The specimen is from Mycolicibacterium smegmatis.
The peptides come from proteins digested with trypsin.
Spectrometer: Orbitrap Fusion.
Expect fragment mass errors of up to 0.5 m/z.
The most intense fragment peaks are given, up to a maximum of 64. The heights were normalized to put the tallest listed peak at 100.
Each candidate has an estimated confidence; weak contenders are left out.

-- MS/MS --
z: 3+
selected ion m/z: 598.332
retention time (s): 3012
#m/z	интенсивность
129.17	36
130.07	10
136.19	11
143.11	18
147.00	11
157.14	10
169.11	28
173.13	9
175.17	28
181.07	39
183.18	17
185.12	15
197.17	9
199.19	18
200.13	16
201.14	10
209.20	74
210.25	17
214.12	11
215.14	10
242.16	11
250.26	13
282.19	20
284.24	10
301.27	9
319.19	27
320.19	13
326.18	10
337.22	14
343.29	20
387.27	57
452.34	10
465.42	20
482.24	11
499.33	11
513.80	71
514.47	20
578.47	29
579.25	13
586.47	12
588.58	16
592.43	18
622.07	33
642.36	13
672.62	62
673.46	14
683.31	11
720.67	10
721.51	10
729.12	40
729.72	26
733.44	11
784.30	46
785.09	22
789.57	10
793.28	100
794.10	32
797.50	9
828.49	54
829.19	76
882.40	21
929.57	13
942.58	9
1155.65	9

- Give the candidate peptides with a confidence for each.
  {"HAQLTSPVAFLERPAR": "99%"}

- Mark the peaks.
  y1-H2O at 157.14, b3++ at 169.11, y1 at 175.17, a2 at 181.07, b2 at 209.20, y4++ at 250.26, b3-H2O at 319.19, y3-NH3 at 326.18, b3 at 337.22, y3 at 343.29, y4 at 499.33, y10++ at 578.47, precursor-H2O+++ at 592.43, y11++ at 622.07, y12++ at 672.62, y13++ at 729.12, y14++ at 793.28, y15++ at 828.49, y10 at 1155.65

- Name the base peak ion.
  m/z 793.28 = y14++; the last 14 residues (QLTSPVAFLERPAR), charge 2+.

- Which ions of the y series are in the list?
  y1, y3, y4, y10, y11, y12, y13, y14 and y15.

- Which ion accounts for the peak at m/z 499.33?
  The signal at m/z 499.33 is annotated y4: the last 4 residues (RPAR), charge 1+.

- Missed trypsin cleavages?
  None were missed.